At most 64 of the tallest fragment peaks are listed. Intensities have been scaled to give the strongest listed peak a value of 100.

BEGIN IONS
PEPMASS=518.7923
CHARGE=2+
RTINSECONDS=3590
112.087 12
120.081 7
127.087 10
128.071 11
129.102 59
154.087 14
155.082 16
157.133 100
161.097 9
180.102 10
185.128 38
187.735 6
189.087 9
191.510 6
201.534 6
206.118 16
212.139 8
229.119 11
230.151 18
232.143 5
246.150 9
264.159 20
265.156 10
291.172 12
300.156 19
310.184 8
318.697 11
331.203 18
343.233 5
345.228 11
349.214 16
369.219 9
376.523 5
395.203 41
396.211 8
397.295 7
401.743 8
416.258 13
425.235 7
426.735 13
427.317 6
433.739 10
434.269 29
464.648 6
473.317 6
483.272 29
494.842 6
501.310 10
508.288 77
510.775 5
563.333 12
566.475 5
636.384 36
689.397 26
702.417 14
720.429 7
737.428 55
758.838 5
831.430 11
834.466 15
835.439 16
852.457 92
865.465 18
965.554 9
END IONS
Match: ALDTKIGRY
Probability correct: 99%
Modified residues: none
Molecular formula: C46H77N13O14
Calculated monoisotopic mass: 1035.5713 Da
Share of listed intensity explained: 55%
Cleavages seen: 6 of 8
Order not shown by the fragments: G7-Y9
Ions assigned: 157.133 -> a2; 852.457 -> y7; 508.288 -> y4; 737.428 -> y6; 395.203 -> y3; 185.128 -> b2; 636.384 -> y5; 483.272 -> y8(2+); 300.156 -> b3; 230.151 -> int(TK); 835.439 -> y7-NH3; 426.735 -> y7(2+); 112.087 -> imm. R-NH3; 229.119 -> int(LD); 318.697 -> y5(2+); 265.156 -> b5(2+); 965.554 -> y8; 369.219 -> y6(2+); 310.184 -> y5-NH3(2+); 212.139 -> int(TK-H2O); 343.233 -> int(TKI)

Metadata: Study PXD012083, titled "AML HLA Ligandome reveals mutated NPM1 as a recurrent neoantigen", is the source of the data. Organism of origin: Homo sapiens. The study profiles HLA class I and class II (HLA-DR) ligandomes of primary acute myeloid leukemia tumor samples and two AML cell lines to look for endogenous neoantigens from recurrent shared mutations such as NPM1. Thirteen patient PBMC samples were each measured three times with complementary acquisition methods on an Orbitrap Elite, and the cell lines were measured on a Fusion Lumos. Conditions of this sample: material: peripheral blood mononuclear cells; clinical group: acute myeloid leukemia; extract: HLA-bound peptides (immunoprecipitation). The workflow contained no protease digestion step. Fragmented by HCD.